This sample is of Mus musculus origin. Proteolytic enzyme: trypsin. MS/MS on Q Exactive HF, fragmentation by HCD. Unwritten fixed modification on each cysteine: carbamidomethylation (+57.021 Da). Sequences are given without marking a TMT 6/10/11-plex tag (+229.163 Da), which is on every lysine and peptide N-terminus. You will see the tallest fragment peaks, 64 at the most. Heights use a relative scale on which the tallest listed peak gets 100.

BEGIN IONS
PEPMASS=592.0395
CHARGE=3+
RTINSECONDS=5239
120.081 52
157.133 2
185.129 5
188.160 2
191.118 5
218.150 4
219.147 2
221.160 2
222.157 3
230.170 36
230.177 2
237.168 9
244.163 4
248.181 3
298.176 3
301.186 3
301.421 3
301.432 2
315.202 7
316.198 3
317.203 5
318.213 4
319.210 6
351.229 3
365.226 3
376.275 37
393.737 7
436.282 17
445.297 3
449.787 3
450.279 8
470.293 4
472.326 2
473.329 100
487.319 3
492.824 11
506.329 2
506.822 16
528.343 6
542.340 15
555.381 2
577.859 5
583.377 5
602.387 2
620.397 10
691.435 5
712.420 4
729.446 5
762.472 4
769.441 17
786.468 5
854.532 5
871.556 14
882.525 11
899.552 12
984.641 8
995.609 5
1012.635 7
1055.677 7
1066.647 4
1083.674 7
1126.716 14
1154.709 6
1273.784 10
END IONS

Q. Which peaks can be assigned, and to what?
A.
376.275: y1 +K
473.329: y2 +P
237.168: y2++
620.397: y3 +F
691.435: y4 +A
762.472: y5 +A
487.319: b2 +TR
244.163: b2++
729.446: b4 +IE
365.226: b4++
786.468: b5 +G
393.737: b5++
899.552: b6 +L
450.279: b6++
1012.635: b7 +L
506.822: b7++
1083.674: b8 +A
542.340: b8++
1154.709: b9 +A
577.859: b9++
602.387: y3-H2O
470.293: b2-NH3
583.377: b3-NH3
712.420: b4-NH3
769.441: b5-NH3
882.525: b6-NH3
995.609: b7-NH3
1066.647: b8-NH3
871.556: a6
984.641: a7
1055.677: a8
1126.716: a9
157.133: internal-LA-CO
185.129: internal-LA
120.081: immonium F
230.170: tag ion

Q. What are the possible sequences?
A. TRIEGLLAAFPK
Confidence in the match: near certain, 99%

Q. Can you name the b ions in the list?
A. b2, b4, b5, b6, b7, b8 and b9.

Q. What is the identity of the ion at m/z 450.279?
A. m/z 450.279 represents b6++, namely the first 6 residues (TRIEGL), charge 2+.